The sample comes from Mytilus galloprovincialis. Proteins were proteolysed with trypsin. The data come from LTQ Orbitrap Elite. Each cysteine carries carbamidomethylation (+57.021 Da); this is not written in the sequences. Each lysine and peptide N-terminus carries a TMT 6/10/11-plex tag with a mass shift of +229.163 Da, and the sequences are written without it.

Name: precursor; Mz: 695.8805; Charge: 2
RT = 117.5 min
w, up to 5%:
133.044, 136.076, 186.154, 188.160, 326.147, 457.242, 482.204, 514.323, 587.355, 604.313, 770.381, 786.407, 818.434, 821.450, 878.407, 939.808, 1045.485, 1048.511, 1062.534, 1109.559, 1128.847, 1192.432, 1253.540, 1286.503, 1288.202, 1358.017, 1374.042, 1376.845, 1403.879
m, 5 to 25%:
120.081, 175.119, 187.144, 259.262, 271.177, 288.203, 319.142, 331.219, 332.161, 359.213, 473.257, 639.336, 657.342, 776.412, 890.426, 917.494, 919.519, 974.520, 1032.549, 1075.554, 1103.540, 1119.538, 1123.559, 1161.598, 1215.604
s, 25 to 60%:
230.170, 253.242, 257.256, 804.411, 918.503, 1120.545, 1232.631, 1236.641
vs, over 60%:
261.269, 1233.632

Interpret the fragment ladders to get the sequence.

A neutral mass of 1389.746 Da follows from the precursor at m/z 695.8805 with charge 2+.

Take water plus a proton (19.018) as the start and read the y series from the C-terminus:
y2 288.203: +269.185 = tentatively L/I + R, order unknown
y? 587.355: +299.152 = tentatively L/I + W, order unknown
y? 821.450: +234.095 = tentatively A + Y, or F + S, or H + P, order unknown
y? 918.503: +97.053 = P
y? 1032.549: +114.046 = N
From the last y ion to the whole peptide (MH+): 358.20 = E with the terminal +229.16

Here is the b series, read from the N-terminus and starting from a proton (1.007):
b1 359.213: +358.206 = E with the terminal +229.16
b2 473.257: +114.044 = N
b4 657.342: +184.085 = tentatively P + S, order unknown
b5 804.411: +147.069 = F
b6 917.494: +113.083 = L/I
b7 974.520: +57.026 = G
Going from the last b ion to the whole peptide (MH+ minus water): 398.22 = a gap that this step does not resolve

The complement of y 821.450 lies 87.03 from b 657.342: S
The complement of y 288.203 lies 129.04 from b 974.520: E

So far the sequence reads ENPSFLGE<gap 269.185>, with masses in place of the unread parts. Leu and Ile weigh the same, so both are written L.

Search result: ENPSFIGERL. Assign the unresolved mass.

The gap of 269.185 is RL, calculated 269.185.
The peptide's calculated mass is 1389.746 Da.

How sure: near certain
Assigned peaks: 120.081 (imm(F)) | 230.170 (cleaved tag) | 271.177 (y2-NH3) | 288.203 (y2) | 331.219 (a1) | 332.161 (PSF internal) | 359.213 (b1) | 457.242 (y4-NH3) | 473.257 (b2) | 587.355 (y5) | 639.336 (b4-H2O) | 657.342 (b4) | 776.412 (a5) | 786.407 (b5-H2O) | 804.411 (b5) | 821.450 (y7) | 917.494 (b6) | 918.503 (y8) | 974.520 (b7) | 1032.549 (y9)